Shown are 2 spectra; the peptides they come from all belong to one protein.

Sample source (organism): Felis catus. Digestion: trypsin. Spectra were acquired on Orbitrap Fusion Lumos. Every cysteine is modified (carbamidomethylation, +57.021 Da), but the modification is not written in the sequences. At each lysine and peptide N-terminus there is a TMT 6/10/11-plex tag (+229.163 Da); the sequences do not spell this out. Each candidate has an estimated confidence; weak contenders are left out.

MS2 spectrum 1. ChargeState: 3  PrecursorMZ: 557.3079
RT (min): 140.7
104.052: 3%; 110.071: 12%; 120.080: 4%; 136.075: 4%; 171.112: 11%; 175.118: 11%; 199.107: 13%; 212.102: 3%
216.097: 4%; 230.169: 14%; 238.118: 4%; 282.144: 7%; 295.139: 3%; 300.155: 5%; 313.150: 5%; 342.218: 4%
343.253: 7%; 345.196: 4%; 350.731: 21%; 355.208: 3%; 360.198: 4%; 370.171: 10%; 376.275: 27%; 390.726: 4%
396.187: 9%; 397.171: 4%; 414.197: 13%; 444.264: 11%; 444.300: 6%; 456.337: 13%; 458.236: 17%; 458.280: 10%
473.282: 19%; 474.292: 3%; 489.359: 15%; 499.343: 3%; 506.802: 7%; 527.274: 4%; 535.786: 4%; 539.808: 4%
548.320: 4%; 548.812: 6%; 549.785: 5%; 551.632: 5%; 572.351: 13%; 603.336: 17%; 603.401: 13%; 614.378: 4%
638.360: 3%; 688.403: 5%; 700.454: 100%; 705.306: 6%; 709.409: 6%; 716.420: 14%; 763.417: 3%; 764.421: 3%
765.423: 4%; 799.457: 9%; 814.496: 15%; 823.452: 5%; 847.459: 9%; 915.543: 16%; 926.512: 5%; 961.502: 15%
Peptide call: LMEIMNHVLGQR - almost certain
Annotated peaks:
ion	m/z
immonium M	104.05
immonium H	110.07
y1+	175.12
cleaved tag	230.17
b1+	343.25
y6++	355.21
y3+	360.20
y4+	473.28
b2+	474.29
b7++	549.79
p-NH3+++	551.63
y5+	572.35
b3+	603.34
y6+	709.41
b4+	716.42
y7+	823.45
b5+	847.46
b6+	961.50

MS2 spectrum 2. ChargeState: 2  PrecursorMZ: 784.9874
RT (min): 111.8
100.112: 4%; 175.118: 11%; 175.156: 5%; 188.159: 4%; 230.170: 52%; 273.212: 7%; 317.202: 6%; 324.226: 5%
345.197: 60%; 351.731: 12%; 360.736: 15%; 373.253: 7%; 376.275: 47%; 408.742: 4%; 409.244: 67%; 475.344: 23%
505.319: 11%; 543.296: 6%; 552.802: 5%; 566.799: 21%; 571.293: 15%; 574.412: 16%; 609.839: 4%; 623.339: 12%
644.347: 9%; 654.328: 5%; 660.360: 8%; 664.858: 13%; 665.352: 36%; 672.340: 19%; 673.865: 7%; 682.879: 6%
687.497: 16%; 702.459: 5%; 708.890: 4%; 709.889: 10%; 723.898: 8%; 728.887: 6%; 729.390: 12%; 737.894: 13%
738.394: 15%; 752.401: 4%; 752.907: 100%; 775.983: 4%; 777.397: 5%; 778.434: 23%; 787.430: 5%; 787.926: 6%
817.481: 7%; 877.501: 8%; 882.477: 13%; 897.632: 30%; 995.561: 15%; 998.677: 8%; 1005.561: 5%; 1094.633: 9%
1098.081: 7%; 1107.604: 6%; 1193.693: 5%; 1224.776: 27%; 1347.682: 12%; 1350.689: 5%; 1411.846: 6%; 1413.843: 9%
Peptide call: DPETPIIVVK - almost certain
Annotated peaks:
ion	m/z
cleaved tag	230.17
a1+	317.20
int PII	324.23
b1+	345.20
y1+	376.28
y2+	475.34
a3+	543.30
b3+	571.29
y3+	574.41
a4+	644.35
b4-H2O+	654.33
b4+	672.34
y4+	687.50
p-H2O++	775.98
b6+	882.48
y6+	897.63
b7+	995.56
y7+	998.68
b8+	1094.63
b9+	1193.69
y9+	1224.78

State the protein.
Villin-1 (VIL1, A0ABI7YPH3).

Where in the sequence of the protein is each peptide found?
LMEIMNHVLGQR (222-233), DPETPIIVVK (690-699).

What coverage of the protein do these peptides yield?
The peptides include 22 of the 827 residues of the protein (3%).